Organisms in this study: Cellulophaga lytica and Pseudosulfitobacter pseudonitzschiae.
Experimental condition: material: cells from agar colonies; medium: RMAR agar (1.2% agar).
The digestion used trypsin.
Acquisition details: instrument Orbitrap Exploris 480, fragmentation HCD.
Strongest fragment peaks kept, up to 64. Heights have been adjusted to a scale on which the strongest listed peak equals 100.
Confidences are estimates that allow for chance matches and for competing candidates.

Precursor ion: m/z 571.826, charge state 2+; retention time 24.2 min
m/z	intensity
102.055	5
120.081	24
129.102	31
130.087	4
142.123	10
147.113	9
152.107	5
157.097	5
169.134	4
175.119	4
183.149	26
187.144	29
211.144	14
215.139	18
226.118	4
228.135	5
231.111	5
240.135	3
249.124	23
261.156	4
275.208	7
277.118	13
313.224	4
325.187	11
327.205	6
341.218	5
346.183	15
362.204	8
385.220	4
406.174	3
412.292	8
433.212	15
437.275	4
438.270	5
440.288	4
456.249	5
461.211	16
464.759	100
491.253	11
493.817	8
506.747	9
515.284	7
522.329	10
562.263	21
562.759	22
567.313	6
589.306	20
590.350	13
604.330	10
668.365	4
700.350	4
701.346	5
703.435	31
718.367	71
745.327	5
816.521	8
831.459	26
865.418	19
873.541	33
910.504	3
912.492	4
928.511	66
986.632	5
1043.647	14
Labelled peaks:
m/z 147.113: y1
m/z 261.156: y2
m/z 362.204: y3
m/z 604.330: y5
m/z 718.367: y6
m/z 831.459: y7
m/z 928.511: y8
m/z 464.759: y8^2
m/z 515.284: y9^2
m/z 215.139: b2
m/z 129.102: y1-18
m/z 130.087: y1-17
m/z 701.346: y6-17
m/z 910.504: y8-18
m/z 456.249: y8-17^2
m/z 187.144: a2
m/z 183.149: PL-28 internal
m/z 211.144: PL internal
m/z 228.135: LN internal
m/z 325.187: PLN internal
m/z 341.218: LNI internal
m/z 438.270: PLNI internal
m/z 567.313: PLNIE internal
m/z 668.365: PLNIET internal
m/z 102.055: E immonium
Top hit: LTPLNIETNK, 99%
Modified residues: none
Chemical formula: C50H87N13O17
Monoisotopic mass: 1141.6343 Da
Cleavages seen: 8 of 9
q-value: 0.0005
Source protein: Small ribosomal subunit protein bS18 (rpsR, F0RHN6)
Protein positions: 19-28
Organism: Cellulophaga lytica